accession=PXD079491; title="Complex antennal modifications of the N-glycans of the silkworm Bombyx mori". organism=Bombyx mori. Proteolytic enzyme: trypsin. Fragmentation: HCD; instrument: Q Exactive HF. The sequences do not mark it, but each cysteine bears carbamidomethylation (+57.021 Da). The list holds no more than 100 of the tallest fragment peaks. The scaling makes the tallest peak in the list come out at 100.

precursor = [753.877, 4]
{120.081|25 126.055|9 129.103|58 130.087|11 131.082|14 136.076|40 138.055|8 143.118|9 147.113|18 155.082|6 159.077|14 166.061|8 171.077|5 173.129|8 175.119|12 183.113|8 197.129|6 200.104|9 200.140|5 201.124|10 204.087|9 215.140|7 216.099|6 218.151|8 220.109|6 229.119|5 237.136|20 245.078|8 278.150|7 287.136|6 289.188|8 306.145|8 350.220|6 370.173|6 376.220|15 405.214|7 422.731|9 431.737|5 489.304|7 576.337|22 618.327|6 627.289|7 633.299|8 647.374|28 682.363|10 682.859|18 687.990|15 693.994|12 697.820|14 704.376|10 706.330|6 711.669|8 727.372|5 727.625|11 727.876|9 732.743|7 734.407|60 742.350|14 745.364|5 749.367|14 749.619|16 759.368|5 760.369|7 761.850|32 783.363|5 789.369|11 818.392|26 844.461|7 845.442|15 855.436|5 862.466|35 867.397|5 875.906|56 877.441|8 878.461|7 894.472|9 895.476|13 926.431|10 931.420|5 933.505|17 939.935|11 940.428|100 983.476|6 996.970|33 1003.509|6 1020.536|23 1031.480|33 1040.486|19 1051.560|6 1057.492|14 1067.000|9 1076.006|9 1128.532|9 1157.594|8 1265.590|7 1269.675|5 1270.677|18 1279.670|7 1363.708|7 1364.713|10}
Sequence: RQAEQELSDAHEQLN(deam)ELSAQSASLSAAK
How sure: confident
Close rivals: n/a
PTMs: deamidation on N15
Elemental formula: C123H202N38O50
Calculated monoisotopic mass: 3011.4432 Da
Stretches of unproven order: R1-E6, S8-D9
Peak assignments: 129.103 y1-H2O+; 130.087 y1-NH3+; 131.082 internal SA-CO; 147.113 y1+; 159.077 internal SA; 200.104 internal QA; 200.140 y2-H2O+; 201.124 y2-NH3+; 216.099 internal QS; 218.151 y2+; 229.119 internal LN(deam); 245.078 internal N(deam)E; 287.136 internal SAQ; 289.188 y3+; 376.220 y4+; 422.731 y9-H2O++; 431.737 y9++; 489.304 y5+; 576.337 y6+; 627.289 b16+++; 633.299 b11++; 647.374 y7+; 693.994 b18+++; 697.820 b12++; 734.407 y8+; 742.350 b6+; 749.367 precursor-H2O++++; 749.619 precursor-NH3++++; 761.850 b13++; 789.369 b21+++; 818.392 b14++; 844.461 y9-H2O+; 845.442 y9-NH3+; 855.436 b7+; 862.466 y9+; 867.397 b15-NH3++; 875.906 b15++; 931.420 b16-H2O++; 933.505 y10+; 940.428 b16++; 996.970 b17++; 1003.509 y11-NH3+; 1020.536 y11+; 1031.480 b18-H2O++; 1040.486 b18++; 1057.492 b9+; 1067.000 b19-H2O++; 1076.006 b19++; 1128.532 b10+; 1265.590 b11+